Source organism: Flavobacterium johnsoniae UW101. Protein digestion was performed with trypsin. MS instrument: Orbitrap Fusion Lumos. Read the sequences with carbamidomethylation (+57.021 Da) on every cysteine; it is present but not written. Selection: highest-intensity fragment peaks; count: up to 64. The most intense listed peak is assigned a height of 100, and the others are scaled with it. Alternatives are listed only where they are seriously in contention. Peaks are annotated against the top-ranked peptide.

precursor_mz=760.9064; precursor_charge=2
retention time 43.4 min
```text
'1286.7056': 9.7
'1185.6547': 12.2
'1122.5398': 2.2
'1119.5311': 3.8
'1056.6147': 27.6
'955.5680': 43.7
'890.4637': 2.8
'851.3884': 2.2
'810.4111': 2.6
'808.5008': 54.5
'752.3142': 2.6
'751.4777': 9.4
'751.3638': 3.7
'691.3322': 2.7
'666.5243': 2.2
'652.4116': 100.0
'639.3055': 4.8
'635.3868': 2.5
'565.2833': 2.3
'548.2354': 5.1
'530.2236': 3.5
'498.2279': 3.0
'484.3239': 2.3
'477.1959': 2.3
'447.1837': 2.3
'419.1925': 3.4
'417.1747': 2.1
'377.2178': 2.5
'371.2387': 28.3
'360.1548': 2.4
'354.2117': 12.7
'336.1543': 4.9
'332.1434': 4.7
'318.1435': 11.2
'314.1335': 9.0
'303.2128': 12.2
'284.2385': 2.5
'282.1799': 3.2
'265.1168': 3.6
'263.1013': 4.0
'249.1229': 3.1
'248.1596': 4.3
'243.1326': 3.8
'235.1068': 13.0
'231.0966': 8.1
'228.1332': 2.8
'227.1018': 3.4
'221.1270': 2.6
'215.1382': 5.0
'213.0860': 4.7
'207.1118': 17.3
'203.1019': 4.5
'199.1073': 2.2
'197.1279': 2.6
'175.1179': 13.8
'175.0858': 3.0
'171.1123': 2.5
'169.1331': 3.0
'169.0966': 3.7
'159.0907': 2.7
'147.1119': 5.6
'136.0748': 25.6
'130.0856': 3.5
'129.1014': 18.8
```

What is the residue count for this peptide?
Length: 14 residues.

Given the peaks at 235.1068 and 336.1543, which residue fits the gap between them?
With a residue mass of 101.0477, threonine (T) matches the gap of 101.0475.

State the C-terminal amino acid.
Arginine, symbol R.

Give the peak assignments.
Imm-Y 136.0748, internal PA 169.0966, internal VP-CO 169.1331, y1 175.1179, internal VP 197.1279, internal TE-CO 203.1019, a2 207.1118, internal TE-H2O 213.0860, internal TF-CO 221.1270, internal TE 231.0966, b2 235.1068, internal TF 249.1229, internal YT 265.1168, internal PAI 282.1799, internal TET-H2O 314.1335, b3-H2O 318.1435, internal TET 332.1434, b3 336.1543, y3-NH3 354.2117, y3 371.2387, b4-H2O 447.1837, y4 484.3239, b5-H2O 548.2354, y6-NH3 635.3868, y6 652.4116, y7 751.4777, y8 808.5008, b8-H2O 851.3884, y9 955.5680, y10 1056.6147, y11 1185.6547, y12 1286.7056

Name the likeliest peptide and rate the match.
AYTETFGVPAIPVR
How sure: high, 99%
Alternatives: none